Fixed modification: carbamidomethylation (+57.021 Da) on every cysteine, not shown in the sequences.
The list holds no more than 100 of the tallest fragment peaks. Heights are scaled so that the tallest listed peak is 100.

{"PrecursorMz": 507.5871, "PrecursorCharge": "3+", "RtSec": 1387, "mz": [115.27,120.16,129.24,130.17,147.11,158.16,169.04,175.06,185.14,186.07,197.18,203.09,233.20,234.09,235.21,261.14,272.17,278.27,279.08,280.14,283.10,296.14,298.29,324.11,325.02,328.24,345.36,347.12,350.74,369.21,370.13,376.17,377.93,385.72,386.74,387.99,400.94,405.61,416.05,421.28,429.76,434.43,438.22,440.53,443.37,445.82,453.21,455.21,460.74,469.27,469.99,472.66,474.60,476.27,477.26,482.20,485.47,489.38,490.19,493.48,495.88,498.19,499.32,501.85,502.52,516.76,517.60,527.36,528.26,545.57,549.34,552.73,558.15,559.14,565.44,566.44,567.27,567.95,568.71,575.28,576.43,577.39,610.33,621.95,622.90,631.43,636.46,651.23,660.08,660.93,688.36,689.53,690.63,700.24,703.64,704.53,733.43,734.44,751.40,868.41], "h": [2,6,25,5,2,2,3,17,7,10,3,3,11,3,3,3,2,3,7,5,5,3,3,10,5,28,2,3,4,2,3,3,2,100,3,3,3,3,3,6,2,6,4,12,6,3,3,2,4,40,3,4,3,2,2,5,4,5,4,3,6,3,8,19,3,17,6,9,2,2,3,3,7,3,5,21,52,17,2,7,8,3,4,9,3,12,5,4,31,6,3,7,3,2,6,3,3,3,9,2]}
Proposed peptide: DSGKTFDDRPNIR
Probability: 0.99
Modified residues: none; Precursor mass error: +1.0 ppm; Share of listed intensity explained: 48%; Measured neutral mass: 1519.739 Da; Residues whose order the peaks leave open: P10-R13
Annotation: {"immonium F": 120.16, "y1+ or a2+": 175.06, "b2+": 203.09, "y5++": 328.24, "y6++": 385.72, "y11+++": 440.53, "y12+++": 469.27, "b5+": 489.38, "y4+": 499.32, "parent-H2O+++": 501.85, "y8++": 516.76, "y9++": 567.27, "y10++": 631.43, "b6+": 636.46, "y11++": 660.08, "b7+": 751.40}

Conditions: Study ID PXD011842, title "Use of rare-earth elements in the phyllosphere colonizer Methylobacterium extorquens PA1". The sample was taken from Methylorubrum extorquens PA1. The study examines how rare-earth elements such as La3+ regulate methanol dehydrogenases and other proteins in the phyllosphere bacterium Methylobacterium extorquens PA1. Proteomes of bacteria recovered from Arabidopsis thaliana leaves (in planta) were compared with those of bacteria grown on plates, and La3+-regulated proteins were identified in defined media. The sample: strain: PA1; material: bacterial cells. The protease here was trypsin. Mass spectrometer Orbitrap Fusion, fragmentation HCD. The fragment scans are low resolution (about ±0.5 m/z).